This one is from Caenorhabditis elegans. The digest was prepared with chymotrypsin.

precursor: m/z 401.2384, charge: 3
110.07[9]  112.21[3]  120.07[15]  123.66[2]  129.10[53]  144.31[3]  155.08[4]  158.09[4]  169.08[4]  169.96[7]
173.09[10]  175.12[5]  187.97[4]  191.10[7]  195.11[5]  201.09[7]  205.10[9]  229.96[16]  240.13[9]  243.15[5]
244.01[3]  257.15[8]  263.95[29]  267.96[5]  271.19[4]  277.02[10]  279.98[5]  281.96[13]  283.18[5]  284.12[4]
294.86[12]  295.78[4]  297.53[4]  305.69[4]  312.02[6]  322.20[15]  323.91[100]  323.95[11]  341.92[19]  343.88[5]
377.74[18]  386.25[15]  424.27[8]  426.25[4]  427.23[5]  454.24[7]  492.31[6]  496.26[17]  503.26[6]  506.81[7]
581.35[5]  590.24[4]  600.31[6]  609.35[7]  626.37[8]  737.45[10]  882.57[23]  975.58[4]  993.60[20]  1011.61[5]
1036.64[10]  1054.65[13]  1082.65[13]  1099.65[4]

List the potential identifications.
RRAEIKKEAT 99%

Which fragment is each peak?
[(120.07, "y1"), (173.09, "y2-H2O"), (191.10, "y2"), (257.15, "b4++"), (377.74, "b6++"), (496.26, "b4-NH3"), (609.35, "b5-NH3"), (626.37, "b5"), (737.45, "b6-NH3"), (882.57, "b7"), (993.60, "b8-H2O"), (1011.61, "b8"), (1054.65, "a9"), (1082.65, "b9")]

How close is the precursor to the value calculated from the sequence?
The calculated m/z comes out at 401.2386, for an error of -0.4 ppm.